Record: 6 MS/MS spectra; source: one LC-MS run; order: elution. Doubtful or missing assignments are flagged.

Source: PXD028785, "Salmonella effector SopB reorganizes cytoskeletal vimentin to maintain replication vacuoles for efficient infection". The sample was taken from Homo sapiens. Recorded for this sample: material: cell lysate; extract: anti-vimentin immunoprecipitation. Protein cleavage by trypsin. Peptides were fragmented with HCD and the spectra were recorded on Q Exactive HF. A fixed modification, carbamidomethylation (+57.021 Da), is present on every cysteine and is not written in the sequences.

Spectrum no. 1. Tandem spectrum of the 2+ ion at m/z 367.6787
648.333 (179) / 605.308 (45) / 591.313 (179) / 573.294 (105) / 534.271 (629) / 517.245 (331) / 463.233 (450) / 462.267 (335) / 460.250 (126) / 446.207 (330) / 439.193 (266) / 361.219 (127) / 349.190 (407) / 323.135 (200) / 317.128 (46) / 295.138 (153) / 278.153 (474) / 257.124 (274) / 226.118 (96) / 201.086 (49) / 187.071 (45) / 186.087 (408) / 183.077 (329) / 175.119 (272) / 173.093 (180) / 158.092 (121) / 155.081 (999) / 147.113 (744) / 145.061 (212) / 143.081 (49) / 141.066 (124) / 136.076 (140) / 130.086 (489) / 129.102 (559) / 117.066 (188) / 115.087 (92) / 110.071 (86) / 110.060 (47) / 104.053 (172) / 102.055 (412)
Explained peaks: 147.11 [y1+] | 278.15 [y2+] | 349.19 [y3+] | 463.23 [y4+] | 534.27 [y5+] | 605.31 [y6+] | 201.09 [b2+] | 129.10 [y1-H2O+] | 130.09 [y1-NH3+] | 446.21 [y4-NH3+] | 517.25 [y5-NH3+] | 183.08 [b2-H2O+] | 439.19 [b5-H2O+] | 102.06 [a1+] | 173.09 [a2+] | 115.09 [internal-AA-CO] | 143.08 [internal-AA] | 158.09 [internal-AN-CO] | 186.09 [internal-AN] | 257.12 [internal-AAN] | 317.13 [internal-NAM] | 104.05 [M immonium]
ID: EAANAMK
Conf.: 99%
Elemental formula: C29H51N9O11S
Calculated mass: 733.3429 Da
Precursor mass error: -0.0 ppm
Protein: Long-chain-fatty-acid--CoA ligase 4 (ACSL4, O60488)
Species: Homo sapiens

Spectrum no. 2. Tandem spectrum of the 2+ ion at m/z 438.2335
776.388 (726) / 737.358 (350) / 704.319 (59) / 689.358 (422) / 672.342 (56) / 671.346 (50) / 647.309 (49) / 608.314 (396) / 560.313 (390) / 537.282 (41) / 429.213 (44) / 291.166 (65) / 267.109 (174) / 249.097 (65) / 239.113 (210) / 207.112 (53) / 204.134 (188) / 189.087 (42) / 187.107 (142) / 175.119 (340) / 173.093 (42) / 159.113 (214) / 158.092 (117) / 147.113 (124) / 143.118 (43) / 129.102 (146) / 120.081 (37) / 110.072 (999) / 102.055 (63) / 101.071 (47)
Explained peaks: no ion series assigned
ID: no confident match

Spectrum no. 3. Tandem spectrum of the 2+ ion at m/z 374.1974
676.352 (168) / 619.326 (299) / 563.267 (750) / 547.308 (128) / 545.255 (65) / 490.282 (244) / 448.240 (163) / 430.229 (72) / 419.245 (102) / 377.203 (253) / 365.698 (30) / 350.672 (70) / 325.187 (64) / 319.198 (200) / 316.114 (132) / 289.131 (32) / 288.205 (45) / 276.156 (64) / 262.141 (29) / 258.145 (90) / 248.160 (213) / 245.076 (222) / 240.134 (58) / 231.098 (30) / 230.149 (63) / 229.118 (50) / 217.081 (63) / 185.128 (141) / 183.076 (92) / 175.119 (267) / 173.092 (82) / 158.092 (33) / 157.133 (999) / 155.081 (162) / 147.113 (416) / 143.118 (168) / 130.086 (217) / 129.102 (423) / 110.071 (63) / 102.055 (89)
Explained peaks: 147.11 [y1+] | 248.16 [y2+] | 319.20 [y3+] | 448.24 [y4+] | 563.27 [y5+] | 676.35 [y6+] | 185.13 [b2+] | 129.10 [y1-H2O+] | 130.09 [y1-NH3+] | 230.15 [y2-H2O+] | 430.23 [y4-H2O+] | 545.26 [y5-H2O+] | 157.13 [a2+] | 155.08 [internal-AT-H2O] | 173.09 [internal-AT] | 217.08 [internal-DE-CO] | 229.12 [internal-LD] | 245.08 [internal-DE] | 316.11 [internal-DEA] | 102.06 [E immonium]
ID: ALDEATK
Conf.: 99%
Elemental formula: C31H54N8O13
Calculated mass: 746.3810 Da
Precursor mass error: -1.1 ppm
Protein: Medium-chain specific acyl-CoA dehydrogenase, mitochondrial (ACADM, P11310)
Species: Homo sapiens

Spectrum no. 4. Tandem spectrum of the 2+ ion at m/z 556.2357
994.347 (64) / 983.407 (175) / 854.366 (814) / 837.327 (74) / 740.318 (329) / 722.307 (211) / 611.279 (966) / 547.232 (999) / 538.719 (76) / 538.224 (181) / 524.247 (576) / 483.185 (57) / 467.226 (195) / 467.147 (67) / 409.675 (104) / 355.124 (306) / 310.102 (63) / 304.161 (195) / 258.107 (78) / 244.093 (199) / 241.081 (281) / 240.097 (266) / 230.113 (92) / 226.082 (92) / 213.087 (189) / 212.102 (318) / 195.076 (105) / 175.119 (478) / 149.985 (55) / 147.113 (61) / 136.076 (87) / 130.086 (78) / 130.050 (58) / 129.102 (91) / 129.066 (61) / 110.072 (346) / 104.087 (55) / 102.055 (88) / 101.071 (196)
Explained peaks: 175.12 [y1+] | 304.16 [y2+] | 467.23 [y3+] | 524.25 [y4+] | 611.28 [y5+] | 740.32 [y6+] | 854.37 [y7+] | 983.41 [y8+] | 258.11 [b2+] | 722.31 [y6-H2O+] | 240.10 [b2-H2O+] | 241.08 [b2-NH3+] | 355.12 [b3-NH3+] | 483.19 [b4-H2O+] | 101.07 [a1+] | 230.11 [a2+] | 547.23 [parent-H2O++] | 226.08 [internal-EN-H2O] | 244.09 [internal-EN] | 102.06 [E immonium] | 136.08 [Y immonium]
ID: QENESGYER
Conf.: 99%
Elemental formula: C44H66N14O20
Calculated mass: 1110.4578 Da
Precursor mass error: -0.8 ppm
Protein: Heterogeneous nuclear ribonucleoprotein U-like protein 1 (HNRNPUL1, Q9BUJ2)
Species: Homo sapiens

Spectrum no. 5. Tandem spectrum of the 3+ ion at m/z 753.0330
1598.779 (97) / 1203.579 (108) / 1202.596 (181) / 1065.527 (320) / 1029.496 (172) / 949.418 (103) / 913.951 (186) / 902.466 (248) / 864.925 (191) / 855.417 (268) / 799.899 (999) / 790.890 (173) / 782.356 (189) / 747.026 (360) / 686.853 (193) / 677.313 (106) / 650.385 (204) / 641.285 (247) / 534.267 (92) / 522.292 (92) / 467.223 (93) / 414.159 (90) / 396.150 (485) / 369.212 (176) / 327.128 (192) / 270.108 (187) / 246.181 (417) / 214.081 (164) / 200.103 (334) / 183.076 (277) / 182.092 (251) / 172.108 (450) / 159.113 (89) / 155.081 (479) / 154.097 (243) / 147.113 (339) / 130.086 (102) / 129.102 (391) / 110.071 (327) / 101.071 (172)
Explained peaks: no ion series assigned
ID: unknown

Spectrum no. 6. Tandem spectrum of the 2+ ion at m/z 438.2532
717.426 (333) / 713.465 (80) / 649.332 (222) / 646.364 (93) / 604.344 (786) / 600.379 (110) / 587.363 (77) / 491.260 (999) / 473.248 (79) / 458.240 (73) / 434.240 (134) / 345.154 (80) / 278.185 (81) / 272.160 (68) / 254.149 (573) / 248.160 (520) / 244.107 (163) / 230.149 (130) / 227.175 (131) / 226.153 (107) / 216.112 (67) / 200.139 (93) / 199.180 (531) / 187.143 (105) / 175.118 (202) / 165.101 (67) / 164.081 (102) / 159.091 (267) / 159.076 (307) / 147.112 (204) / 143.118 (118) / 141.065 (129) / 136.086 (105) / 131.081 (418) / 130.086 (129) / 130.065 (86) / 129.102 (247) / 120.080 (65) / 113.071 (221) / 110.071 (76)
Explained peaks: 147.11 [y1+] | 248.16 [y2+] | 434.24 [y3+] | 491.26 [y4+] | 604.34 [y5+] | 717.43 [y6+] | 159.08 [b2+] | 272.16 [b3+] | 129.10 [y1-H2O+] | 130.09 [y1-NH3+] | 230.15 [y2-H2O+] | 473.25 [y4-H2O+] | 141.07 [b2-H2O+] | 254.15 [b3-H2O+] | 131.08 [a2+] | 199.18 [internal-LI-CO] | 216.11 [internal-GW-CO] | 227.18 [internal-LI] | 244.11 [internal-GW] | 345.15 [internal-GWT] | 458.24 [internal-IGWT] | 159.09 [W immonium]
ID: GTLIGWTK
Conf.: 99%
Elemental formula: C41H66N10O11
Calculated mass: 874.4913 Da
Precursor mass error: +0.7 ppm
Protein: Hexokinase HKDC1 (HKDC1, Q2TB90)
Species: Homo sapiens